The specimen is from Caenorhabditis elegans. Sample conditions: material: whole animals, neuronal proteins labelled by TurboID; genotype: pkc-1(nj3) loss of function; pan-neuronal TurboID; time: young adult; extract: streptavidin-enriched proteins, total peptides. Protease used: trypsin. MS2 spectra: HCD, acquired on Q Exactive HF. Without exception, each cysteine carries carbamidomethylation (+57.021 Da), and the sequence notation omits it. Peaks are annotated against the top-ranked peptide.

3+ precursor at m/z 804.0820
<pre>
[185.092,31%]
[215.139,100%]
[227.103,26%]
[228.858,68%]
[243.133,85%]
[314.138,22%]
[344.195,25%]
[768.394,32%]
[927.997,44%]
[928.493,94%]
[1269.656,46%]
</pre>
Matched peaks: internal SP at 185.092, a2 at 215.139, internal PE at 227.103, b2 at 243.133, internal PFV at 344.195, y6 at 768.394, y15^2 at 927.997, y15^2 M+1 at 928.493, y10 at 1269.656
Top hit: LESPEPFVLEPFKEYPYLGR (uncertain, 60%)